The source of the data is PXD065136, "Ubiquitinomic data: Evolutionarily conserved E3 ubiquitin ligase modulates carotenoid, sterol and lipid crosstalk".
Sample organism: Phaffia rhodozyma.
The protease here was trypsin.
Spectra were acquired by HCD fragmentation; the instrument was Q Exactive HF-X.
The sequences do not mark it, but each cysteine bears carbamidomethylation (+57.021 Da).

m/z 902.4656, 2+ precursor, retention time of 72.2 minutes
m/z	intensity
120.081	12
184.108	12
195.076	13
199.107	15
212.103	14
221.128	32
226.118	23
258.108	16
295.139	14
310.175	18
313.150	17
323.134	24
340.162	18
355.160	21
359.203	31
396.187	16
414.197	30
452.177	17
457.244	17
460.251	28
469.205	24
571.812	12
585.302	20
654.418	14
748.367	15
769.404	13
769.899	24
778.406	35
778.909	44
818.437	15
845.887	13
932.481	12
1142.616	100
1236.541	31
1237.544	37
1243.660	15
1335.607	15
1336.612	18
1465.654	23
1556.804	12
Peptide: TFPTNTPLNSASITPSR [90%]
Elemental formula: C78H126N22O27
Matched intensity: 49%
Bond coverage: 7 of 16
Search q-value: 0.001
Species: Phaffia rhodozyma
Matched peaks:
120.081	12	F immonium
184.108	12	none
195.076	13	none
199.107	15	none
212.103	14	none
221.128	32	a2
226.118	23	none
258.108	16	none
295.139	14	int(PTN-H2O)
310.175	18	none
313.150	17	int(PTN)
323.134	24	none
340.162	18	none
355.160	21	none
359.203	31	y3
396.187	16	none
414.197	30	int(PTNT)
452.177	17	none
457.244	17	none
460.251	28	y4
469.205	24	none
571.812	12	y11++
585.302	20	none
654.418	14	none
748.367	15	none
769.404	13	y15-H2O++
769.899	24	y15-NH3++
778.406	35	y15++
778.909	44	y15++ M+1
818.437	15	y8
845.887	13	none
932.481	12	y9
1142.616	100	y11
1236.541	31	none
1237.544	37	none
1243.660	15	y12
1335.607	15	none
1336.612	18	none
1465.654	23	none
1556.804	12	none